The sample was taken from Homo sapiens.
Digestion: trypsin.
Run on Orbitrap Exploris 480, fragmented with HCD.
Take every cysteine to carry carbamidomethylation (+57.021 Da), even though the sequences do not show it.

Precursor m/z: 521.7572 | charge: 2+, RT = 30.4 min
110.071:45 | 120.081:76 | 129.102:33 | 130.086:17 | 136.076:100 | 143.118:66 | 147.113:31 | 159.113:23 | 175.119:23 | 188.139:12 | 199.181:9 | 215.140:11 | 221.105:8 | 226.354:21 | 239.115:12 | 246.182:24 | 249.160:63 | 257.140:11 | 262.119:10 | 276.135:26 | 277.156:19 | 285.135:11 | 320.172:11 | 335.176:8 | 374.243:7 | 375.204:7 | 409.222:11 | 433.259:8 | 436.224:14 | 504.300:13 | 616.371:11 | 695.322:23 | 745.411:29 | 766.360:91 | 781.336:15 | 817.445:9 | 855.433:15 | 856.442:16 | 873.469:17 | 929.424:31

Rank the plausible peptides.
LYAMQTGMK
Probability: 99%

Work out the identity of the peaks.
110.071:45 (?) | 120.081:76 (?) | 129.102:33 (y(1)-H2O) | 130.086:17 (y(1)-NH3) | 136.076:100 (imm(Y)) | 143.118:66 (?) | 147.113:31 (y(1)) | 159.113:23 (?) | 175.119:23 (?) | 188.139:12 (?) | 199.181:9 (?) | 215.140:11 (?) | 221.105:8 (?) | 226.354:21 (?) | 239.115:12 (?) | 246.182:24 (?) | 249.160:63 (a(2)) | 257.140:11 (?) | 262.119:10 (?) | 276.135:26 (?) | 277.156:19 (b(2)) | 285.135:11 (?) | 320.172:11 (?) | 335.176:8 (y(3)) | 374.243:7 (?) | 375.204:7 (?) | 409.222:11 (?) | 433.259:8 (?) | 436.224:14 (y(4)) | 504.300:13 (?) | 616.371:11 (?) | 695.322:23 (y(6)) | 745.411:29 (?) | 766.360:91 (y(7)) | 781.336:15 (?) | 817.445:9 (?) | 855.433:15 (?) | 856.442:16 (?) | 873.469:17 (?) | 929.424:31 (y(8))